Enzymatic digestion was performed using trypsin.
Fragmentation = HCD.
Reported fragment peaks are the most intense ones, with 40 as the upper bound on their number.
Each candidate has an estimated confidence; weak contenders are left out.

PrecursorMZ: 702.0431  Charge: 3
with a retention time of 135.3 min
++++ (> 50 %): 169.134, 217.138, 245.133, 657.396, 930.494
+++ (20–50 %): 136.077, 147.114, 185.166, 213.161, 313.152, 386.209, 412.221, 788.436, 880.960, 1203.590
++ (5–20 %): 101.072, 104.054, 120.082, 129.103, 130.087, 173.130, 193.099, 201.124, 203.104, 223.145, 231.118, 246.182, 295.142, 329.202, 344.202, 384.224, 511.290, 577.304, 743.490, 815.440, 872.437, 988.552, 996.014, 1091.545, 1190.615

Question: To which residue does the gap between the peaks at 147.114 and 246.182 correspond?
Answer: It works out to 99.068, which fits valine (V) (residue mass 99.068).

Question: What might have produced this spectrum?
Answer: LMVMVRQEESLMPSQVVK [0.99]

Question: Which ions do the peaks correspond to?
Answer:
y1: 147.114
y2: 246.182
y3 2+: 173.130
y6: 657.396
y6 2+: 329.202
y7: 788.436
y9: 988.552
y14 2+: 815.440
y15 2+: 880.960
y16 2+: 930.494
y17 2+: 996.014
b2: 245.133
b3: 344.202
b10: 1203.590
y1-H2O: 129.103
y1-NH3: 130.087
y7-NH3 2+: 386.209
a2: 217.138
internal SL: 201.124
internal MV: 231.118
internal PSQ-H2O: 295.142
internal PSQ: 313.152
internal PSQV: 412.221
internal PSQVV: 511.290
immonium Q: 101.072
immonium M: 104.054

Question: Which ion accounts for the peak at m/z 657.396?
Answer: At m/z 657.396: y6, corresponding to the last 6 residues (PSQVVK), charge 1+.

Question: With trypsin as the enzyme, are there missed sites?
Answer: 1, located after R6.

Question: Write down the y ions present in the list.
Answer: y1, y2, y3, y6, y7, y9, y14, y15, y16 and y17.

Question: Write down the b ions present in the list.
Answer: b2, b3 and b10.